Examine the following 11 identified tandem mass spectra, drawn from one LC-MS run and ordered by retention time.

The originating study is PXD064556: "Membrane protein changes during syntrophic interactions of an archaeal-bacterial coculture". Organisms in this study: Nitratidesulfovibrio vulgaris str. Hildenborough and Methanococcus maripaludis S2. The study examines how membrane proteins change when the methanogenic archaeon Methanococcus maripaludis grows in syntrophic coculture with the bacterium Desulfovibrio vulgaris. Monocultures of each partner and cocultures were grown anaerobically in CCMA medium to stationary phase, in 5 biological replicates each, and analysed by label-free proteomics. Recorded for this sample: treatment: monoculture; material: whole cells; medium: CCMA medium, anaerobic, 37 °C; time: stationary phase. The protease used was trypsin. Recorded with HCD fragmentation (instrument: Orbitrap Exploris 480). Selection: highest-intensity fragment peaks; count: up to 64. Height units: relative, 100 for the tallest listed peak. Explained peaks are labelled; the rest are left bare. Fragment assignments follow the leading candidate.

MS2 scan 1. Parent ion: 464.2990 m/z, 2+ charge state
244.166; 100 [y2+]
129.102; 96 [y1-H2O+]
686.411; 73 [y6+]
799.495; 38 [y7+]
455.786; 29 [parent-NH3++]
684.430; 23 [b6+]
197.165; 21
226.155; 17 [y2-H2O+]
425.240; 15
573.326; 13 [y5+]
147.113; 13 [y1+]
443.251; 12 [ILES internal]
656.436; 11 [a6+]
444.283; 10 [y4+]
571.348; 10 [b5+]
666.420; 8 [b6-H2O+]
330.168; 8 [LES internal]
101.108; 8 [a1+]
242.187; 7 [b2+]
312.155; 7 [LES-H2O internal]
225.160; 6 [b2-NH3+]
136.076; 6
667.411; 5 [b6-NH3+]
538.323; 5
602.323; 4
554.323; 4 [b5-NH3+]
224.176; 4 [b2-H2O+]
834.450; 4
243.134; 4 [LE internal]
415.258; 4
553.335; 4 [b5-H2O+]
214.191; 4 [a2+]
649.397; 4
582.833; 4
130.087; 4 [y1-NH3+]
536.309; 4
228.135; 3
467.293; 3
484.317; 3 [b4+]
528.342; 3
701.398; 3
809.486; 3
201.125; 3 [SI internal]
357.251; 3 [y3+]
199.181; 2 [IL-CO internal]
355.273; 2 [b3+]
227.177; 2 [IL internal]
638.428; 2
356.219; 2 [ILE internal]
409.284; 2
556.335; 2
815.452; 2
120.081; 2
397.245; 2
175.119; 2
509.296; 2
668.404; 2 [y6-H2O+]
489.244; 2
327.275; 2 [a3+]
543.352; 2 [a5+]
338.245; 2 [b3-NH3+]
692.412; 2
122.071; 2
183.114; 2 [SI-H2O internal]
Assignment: KILESIPK
Match confidence: confident, 99%
Alternatives: -
Elemental formula: C43H78N10O12; Calculated monoisotopic mass: 926.5801 Da; Precursor mass error: +3.6 ppm; Protein: Uncharacterized iron-sulfur protein MMP1067 (MMP1067, Q6LYC4)

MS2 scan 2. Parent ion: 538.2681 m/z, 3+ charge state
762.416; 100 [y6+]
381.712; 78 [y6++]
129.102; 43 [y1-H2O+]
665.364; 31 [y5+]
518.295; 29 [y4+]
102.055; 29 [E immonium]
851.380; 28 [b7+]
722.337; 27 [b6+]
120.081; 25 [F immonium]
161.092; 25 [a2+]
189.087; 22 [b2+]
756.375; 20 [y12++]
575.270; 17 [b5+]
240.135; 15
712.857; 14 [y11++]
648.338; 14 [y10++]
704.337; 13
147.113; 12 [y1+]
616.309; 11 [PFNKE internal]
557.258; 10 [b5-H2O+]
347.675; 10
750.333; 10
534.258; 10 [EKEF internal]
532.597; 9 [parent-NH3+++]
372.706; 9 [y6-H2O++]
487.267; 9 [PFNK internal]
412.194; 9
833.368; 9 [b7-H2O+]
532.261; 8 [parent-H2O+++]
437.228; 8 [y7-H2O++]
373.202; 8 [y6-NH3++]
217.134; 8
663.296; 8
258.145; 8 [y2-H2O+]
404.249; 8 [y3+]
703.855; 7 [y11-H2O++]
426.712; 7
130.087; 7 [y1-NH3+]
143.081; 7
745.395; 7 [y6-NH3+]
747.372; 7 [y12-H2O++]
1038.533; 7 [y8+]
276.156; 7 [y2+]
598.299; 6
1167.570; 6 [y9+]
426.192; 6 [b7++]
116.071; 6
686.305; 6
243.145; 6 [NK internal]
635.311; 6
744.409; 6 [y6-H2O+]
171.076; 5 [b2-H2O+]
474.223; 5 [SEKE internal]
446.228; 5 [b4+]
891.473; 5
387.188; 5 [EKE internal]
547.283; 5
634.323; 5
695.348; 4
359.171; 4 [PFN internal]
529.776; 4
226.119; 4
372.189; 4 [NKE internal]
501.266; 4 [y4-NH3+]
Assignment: TSEKEFEPFNKEK
Match confidence: confident, 99%
Alternatives: -
Elemental formula: C72H109N17O25; Calculated monoisotopic mass: 1611.7781 Da; Precursor mass error: +2.7 ppm; Protein: Anaerobic Ribonucleoside-triphosphate reductase (nrdD, Q6M0P2)

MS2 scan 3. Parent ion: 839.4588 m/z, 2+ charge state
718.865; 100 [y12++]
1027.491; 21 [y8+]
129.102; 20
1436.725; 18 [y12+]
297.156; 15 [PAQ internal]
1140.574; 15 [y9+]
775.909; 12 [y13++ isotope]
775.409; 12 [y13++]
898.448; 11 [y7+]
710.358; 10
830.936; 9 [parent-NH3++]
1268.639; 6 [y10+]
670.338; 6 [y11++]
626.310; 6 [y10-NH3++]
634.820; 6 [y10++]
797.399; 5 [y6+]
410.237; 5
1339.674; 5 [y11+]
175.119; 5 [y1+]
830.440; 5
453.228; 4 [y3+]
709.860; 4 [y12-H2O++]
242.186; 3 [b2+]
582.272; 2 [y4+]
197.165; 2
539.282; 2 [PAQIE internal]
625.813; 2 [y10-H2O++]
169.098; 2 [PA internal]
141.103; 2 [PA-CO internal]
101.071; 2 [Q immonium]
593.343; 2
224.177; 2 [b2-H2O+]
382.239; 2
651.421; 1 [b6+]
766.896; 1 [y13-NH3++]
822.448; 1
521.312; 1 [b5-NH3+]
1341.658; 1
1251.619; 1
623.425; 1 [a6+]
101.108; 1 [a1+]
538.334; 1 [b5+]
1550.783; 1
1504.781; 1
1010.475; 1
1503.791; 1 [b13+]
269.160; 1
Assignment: KLPAQIETSKEFMR
Match confidence: confident, 99%
Alternatives: -
Elemental formula: C74H124N20O22S; Calculated monoisotopic mass: 1676.8920 Da; Precursor mass error: +6.6 ppm; Protein: Phosphoribosylamine--glycine ligase (purD, Q6M079)

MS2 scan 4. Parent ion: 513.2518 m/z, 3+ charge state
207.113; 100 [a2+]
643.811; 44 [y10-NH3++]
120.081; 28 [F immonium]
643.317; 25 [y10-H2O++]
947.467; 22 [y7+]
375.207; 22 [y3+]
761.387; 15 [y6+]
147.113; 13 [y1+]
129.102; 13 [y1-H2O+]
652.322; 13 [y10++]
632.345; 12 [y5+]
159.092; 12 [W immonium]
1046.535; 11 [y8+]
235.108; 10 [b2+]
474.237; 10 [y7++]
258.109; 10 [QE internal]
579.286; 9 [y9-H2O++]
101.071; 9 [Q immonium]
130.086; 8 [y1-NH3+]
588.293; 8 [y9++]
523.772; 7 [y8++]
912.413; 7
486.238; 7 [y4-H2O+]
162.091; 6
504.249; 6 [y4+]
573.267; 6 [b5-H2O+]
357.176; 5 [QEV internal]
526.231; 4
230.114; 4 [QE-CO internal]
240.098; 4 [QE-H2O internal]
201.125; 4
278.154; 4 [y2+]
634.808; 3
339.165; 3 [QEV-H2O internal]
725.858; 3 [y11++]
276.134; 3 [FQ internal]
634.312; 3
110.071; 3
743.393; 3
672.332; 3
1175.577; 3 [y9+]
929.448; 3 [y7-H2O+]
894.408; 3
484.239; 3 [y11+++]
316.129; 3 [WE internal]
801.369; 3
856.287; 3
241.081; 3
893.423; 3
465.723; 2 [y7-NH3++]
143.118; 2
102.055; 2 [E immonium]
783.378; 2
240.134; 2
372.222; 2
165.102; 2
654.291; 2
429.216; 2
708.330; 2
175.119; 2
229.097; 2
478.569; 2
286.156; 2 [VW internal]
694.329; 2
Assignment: SFQEVWEKEPMK
Match confidence: confident, 99%
Alternatives: -
Elemental formula: C70H104N16O21S; Calculated monoisotopic mass: 1536.7283 Da; Precursor mass error: +3.4 ppm; Protein: Large ribosomal subunit protein uL5 (rpl5, Q6LXE0)

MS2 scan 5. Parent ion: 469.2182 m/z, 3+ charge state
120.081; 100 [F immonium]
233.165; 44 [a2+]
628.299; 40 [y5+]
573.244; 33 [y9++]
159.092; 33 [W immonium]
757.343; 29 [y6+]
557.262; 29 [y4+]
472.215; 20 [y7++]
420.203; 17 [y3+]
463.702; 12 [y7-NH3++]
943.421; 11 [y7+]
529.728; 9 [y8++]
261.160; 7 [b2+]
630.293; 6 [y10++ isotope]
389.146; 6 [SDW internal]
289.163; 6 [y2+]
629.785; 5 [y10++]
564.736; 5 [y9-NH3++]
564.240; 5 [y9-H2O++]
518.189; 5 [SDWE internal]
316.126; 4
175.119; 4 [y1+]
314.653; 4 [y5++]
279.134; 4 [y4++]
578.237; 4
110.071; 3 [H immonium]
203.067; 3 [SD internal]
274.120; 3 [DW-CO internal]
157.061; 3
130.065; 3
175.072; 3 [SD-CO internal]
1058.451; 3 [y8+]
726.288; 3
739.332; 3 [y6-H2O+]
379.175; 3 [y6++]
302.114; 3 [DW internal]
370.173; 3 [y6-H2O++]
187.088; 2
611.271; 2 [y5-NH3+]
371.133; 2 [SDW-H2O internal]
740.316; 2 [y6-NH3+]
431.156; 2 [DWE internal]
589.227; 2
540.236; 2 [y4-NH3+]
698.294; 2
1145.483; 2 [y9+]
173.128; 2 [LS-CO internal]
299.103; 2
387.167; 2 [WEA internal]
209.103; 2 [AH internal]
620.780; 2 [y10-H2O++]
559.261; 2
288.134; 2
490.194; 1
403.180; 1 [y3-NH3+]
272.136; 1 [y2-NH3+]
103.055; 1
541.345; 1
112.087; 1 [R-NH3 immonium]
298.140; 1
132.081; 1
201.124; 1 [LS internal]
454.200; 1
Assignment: FLSDWEAHMNR
Match confidence: confident, 99%
Alternatives: -
Elemental formula: C62H88N18O18S; Calculated monoisotopic mass: 1404.6245 Da; Precursor mass error: +5.9 ppm; Protein: Probable transaldolase (tal, Q6LXP1)

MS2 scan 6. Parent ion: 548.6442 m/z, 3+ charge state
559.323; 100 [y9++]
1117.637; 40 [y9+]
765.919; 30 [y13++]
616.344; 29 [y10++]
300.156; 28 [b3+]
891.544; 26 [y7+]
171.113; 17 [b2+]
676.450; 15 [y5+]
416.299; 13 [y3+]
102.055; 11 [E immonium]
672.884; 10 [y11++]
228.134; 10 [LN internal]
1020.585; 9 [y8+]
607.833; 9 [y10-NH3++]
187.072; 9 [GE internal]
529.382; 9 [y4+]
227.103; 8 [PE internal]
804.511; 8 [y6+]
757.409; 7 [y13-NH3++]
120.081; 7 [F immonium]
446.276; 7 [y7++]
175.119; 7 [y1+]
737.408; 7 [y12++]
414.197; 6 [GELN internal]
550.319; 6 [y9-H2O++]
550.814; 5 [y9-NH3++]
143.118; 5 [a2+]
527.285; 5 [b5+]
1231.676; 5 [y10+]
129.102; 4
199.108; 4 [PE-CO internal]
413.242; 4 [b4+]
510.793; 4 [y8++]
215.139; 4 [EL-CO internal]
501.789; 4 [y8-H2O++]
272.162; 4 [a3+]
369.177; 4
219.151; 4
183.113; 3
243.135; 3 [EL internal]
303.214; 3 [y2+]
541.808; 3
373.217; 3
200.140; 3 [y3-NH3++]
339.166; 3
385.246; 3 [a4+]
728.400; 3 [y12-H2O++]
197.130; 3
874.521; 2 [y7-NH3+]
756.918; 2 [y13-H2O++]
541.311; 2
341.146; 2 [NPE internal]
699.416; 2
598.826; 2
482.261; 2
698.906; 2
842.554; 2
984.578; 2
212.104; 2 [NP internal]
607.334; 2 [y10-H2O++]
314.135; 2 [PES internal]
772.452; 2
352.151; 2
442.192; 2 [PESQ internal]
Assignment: LGELNPESQFILKR
Match confidence: confident, 99%
Alternatives: -
Elemental formula: C74H122N20O22; Calculated monoisotopic mass: 1642.9043 Da; Precursor mass error: +4.0 ppm; Protein: inorganic diphosphatase (ppaC, Q6M0Q0)

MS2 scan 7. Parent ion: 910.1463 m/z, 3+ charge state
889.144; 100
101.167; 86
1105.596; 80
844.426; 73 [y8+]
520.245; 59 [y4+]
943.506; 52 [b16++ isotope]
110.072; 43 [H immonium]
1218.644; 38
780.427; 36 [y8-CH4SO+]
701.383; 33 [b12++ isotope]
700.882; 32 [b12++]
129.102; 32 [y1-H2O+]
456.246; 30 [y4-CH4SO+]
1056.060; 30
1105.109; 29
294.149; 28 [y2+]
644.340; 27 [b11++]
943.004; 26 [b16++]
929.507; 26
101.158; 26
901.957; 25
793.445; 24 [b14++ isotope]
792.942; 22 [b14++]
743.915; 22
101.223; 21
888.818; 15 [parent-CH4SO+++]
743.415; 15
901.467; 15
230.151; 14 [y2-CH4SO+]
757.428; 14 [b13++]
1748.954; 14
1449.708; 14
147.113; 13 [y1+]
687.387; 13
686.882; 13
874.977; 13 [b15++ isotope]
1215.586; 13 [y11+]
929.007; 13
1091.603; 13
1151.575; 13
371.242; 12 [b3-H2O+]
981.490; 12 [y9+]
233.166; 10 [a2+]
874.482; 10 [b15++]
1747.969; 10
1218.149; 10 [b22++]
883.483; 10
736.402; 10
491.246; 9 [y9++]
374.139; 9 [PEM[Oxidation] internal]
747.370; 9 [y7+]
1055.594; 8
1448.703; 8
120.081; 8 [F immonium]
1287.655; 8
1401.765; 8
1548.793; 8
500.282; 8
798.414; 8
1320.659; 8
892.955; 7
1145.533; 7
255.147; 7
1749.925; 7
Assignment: IFKDLGRDDLNIIAYHPGAVPEM[Oxidation]K
Match confidence: fairly confident, 90%
Alternatives: -
Elemental formula: C123H194N32O36S; Calculated monoisotopic mass: 2727.4054 Da; Precursor mass error: +4.3 ppm; Protein: 5,10-methenyltetrahydromethanopterin hydrogenase (hmd, Q6M0Z1)

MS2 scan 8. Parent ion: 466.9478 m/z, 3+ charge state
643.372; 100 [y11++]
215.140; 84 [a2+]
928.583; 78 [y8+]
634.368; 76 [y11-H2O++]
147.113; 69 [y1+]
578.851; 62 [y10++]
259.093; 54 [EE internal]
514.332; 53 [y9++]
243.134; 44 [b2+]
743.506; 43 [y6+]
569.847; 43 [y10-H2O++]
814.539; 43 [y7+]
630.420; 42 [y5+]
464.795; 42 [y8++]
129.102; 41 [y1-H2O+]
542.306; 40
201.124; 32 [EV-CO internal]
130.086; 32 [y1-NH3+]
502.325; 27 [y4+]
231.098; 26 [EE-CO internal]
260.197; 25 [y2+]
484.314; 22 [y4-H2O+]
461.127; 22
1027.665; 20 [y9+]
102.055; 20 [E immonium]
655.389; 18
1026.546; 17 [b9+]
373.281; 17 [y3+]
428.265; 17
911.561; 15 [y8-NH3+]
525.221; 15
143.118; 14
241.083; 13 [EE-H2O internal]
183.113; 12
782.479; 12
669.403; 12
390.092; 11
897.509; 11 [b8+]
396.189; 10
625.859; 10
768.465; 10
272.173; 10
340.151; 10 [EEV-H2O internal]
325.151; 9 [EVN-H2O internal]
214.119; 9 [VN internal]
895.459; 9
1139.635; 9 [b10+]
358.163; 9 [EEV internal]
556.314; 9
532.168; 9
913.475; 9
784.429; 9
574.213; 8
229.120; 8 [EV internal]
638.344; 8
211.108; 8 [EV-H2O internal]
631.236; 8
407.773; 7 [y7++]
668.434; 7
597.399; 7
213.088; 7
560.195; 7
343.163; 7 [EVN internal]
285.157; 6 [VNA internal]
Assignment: IEEVNALKELLK
Match confidence: confident, 99%
Alternatives: -
Elemental formula: C63H111N15O20; Calculated monoisotopic mass: 1397.8130 Da; Precursor mass error: +6.1 ppm; Protein: Large ribosomal subunit protein uL10 (rpl10, Q6M0L1)

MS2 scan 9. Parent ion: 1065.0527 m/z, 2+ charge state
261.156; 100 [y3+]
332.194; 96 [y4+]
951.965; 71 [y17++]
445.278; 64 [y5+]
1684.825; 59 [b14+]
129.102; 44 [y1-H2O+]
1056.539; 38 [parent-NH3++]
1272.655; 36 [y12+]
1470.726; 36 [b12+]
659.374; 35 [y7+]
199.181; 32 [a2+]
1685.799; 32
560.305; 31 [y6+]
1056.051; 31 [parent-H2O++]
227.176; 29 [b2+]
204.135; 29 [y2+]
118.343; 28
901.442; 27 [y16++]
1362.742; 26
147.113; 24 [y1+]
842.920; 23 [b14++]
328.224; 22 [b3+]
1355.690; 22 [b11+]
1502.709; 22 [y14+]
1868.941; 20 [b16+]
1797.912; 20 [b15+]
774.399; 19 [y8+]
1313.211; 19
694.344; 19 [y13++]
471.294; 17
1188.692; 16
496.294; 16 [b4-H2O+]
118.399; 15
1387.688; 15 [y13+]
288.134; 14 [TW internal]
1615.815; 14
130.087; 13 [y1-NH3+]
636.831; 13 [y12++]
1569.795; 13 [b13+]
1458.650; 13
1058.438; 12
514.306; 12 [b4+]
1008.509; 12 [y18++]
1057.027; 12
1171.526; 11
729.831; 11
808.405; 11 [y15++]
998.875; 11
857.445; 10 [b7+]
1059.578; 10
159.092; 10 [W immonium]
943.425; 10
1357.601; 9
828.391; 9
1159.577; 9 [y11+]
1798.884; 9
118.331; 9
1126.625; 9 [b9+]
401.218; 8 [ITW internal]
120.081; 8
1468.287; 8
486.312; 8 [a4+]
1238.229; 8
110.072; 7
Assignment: LITWLDDLRNDDVDIAGGK
Match confidence: confident, 99%
Alternatives: -
Elemental formula: C93H149N25O32; Calculated monoisotopic mass: 2128.0800 Da; Precursor mass error: +5.1 ppm; Protein: Phosphoenolpyruvate synthase (ppsA, Q6LY97)

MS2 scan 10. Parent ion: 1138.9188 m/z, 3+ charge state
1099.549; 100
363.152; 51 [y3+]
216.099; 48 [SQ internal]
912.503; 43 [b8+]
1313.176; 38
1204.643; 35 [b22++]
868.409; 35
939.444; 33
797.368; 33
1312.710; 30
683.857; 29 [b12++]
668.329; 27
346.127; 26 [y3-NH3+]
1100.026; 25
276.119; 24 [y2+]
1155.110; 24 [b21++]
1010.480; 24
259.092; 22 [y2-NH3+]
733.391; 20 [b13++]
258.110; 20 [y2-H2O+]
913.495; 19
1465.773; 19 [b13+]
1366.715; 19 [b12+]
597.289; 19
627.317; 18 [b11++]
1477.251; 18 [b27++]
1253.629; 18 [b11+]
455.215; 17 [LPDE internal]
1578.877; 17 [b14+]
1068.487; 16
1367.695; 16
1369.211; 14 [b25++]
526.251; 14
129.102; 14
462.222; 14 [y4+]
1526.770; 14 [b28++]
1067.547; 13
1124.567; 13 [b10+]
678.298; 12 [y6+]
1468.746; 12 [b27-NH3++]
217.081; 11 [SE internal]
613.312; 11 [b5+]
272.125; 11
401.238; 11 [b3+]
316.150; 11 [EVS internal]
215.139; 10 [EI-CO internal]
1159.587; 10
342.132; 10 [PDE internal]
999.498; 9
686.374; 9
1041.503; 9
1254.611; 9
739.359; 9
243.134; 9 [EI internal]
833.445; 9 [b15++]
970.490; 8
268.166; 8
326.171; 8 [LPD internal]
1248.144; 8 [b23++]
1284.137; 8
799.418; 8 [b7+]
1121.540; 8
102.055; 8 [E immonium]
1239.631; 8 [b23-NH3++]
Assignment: IMRPDVSLPDEIVISSGEIKEVSEISEVSQE
Match confidence: confident, 99%
Alternatives: -
Elemental formula: C146H244N36O55S; Calculated monoisotopic mass: 3413.7123 Da; Precursor mass error: +6.5 ppm; Protein: Small ribosomal subunit protein uS3 (rps3, Q6LXE7)

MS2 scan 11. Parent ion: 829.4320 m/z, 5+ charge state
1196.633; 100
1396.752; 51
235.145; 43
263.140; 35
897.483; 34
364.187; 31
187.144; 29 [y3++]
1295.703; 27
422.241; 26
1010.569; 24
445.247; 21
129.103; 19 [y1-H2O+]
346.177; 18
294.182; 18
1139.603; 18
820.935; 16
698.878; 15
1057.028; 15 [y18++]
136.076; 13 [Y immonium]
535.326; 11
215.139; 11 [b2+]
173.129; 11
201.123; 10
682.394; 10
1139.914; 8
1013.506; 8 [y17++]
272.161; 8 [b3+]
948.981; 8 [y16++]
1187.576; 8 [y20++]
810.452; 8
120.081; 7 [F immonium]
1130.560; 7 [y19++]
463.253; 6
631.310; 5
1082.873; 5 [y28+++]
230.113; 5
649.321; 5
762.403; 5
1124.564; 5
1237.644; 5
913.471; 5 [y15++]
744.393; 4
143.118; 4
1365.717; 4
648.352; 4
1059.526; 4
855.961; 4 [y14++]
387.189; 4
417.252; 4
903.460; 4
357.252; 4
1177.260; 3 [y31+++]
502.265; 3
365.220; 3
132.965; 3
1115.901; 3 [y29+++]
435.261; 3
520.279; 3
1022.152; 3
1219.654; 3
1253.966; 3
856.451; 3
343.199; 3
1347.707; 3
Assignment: TLGITQLAVAINKMDTVNFSEADYNEMKKMLGDQLLK
Match confidence: fairly confident, 90%
Alternatives: -
Elemental formula: C181H300N46O58S3; Calculated monoisotopic mass: 4142.1102 Da; Precursor mass error: +3.2 ppm; Protein: Elongation factor 1-alpha (tuf, Q6LXI1)
Probable second peptide in the scan: YVTVGELSQFLGAKF, 2+, precursor 829.95. Ions: b2+ 263.140, y2+ 294.182, b3+ 364.187, y3+ 365.220, y4+ 422.241, b5+ 520.279, y5+ 535.326, b6+ 649.321, y6+ 682.394, b7+ 762.403, y7+ 810.452, y8+ 897.483, y9+ 1010.569, b10+ 1124.564, y11+ 1196.633, b11+ 1237.644, y12+ 1295.703, b13+ 1365.717, y13+ 1396.752